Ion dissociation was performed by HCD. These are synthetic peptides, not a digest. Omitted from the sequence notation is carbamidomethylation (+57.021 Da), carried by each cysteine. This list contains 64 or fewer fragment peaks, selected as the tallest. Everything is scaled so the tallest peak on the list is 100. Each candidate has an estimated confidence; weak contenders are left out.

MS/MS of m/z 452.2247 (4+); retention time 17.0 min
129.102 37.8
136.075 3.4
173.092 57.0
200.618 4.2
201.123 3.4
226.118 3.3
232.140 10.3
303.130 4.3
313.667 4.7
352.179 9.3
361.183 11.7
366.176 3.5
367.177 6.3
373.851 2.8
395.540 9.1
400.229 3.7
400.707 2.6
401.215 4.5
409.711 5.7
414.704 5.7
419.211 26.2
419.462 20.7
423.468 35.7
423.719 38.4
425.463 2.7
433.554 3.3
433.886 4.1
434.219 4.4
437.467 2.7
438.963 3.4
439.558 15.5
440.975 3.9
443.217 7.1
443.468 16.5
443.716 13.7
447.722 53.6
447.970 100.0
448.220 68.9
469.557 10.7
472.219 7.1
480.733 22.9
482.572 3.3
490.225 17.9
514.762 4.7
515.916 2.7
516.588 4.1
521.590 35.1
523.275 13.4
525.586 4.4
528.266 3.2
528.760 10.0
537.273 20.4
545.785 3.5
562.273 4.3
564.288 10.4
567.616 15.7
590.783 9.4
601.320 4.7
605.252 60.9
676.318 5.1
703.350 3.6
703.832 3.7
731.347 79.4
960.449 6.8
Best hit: DKRPEGYNLKDEEGR
Match confidence: 99%
Modified residues: none
Precursor error: -0.4 ppm
Precursor neutral mass: 1804.870 Da
Stretches of unproven order: P4-E5, Y7-N8, G14-R15
Ions assigned: imm Y at 136.075, b3++ at 200.618, b2-H2O+ at 226.118, y2+ at 232.140, y5++ at 303.130, b5++ at 313.667, y3+ at 361.183, y6++ at 367.177, b3+ at 400.229, b10+++ at 401.215, b7-H2O++ at 414.704, y14++++ at 423.468, y7++ at 423.719, b11+++ at 439.558, parent-H2O++++ at 447.722, parent-NH3++++ at 447.970, internal GYNL at 448.220, y12+++ at 469.557, y4-H2O+ at 472.219, b8++ at 480.733, b12+++ at 482.572, y4+ at 490.225, y13+++ at 521.590, b13+++ at 525.586, b9-H2O++ at 528.266, b9-NH3++ at 528.760, b9++ at 537.273, y9++ at 562.273, y14+++ at 564.288, y10++ at 590.783, b10++ at 601.320, y5+ at 605.252, y12++ at 703.832, b8+ at 960.449